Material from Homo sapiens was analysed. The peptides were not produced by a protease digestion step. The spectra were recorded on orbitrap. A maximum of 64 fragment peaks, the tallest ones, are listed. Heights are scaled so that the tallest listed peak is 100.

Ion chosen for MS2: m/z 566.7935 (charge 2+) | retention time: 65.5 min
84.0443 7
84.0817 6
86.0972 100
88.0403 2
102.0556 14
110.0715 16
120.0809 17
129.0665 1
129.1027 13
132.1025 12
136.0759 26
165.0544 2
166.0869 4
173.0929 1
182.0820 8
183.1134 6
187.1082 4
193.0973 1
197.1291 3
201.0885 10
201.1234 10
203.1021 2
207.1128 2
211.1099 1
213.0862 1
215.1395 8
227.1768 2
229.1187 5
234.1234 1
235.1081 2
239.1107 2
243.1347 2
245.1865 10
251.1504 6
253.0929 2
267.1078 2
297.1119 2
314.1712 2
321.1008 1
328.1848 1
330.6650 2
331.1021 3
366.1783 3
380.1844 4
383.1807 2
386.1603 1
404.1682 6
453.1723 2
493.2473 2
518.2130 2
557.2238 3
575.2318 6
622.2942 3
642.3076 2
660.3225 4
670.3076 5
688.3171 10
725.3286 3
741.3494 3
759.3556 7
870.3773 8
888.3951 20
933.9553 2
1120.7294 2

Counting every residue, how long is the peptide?
The peptide has 10 residues.

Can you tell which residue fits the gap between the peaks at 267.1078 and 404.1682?
The gap equals 137.0604 and corresponds to histidine (H), which has a residue mass of 137.0589.

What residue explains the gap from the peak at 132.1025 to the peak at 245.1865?
They sit 113.0840 apart, and that matches leucine or isoleucine (L/I) (residue mass 113.0841).

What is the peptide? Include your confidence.
EHHNGIAELL (prob. 99%)

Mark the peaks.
{"y1": 132.1025, "y2": 245.1865, "b2": 267.1078, "b3": 404.1682, "b4": 518.2130, "b5": 575.2318, "b6": 688.3171, "b7": 759.3556, "b7 2+": 380.1844, "b8": 888.3951, "y2-H2O": 227.1768, "b3-H2O": 386.1603, "b5-H2O": 557.2238, "b6-H2O": 670.3076, "b7-H2O": 741.3494, "b8-H2O": 870.3773, "a1": 102.0556, "a2": 239.1107, "a6": 660.3225, "int AE-CO": 173.0929, "int AE": 201.0885, "int EL-CO": 215.1395, "int EL": 243.1347, "int IAE": 314.1712, "E-H2O immonium": 84.0443, "L/I immonium": 86.0972, "H immonium": 110.0715}

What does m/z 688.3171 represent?
The peak at m/z 688.3171 belongs to b6, i.e. the first 6 residues (EHHNGI), charge 1+.

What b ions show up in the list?
b2, b3, b4, b5, b6, b7 and b8.

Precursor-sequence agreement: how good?
Calculated m/z 566.7909 implies an error of +4.6 ppm.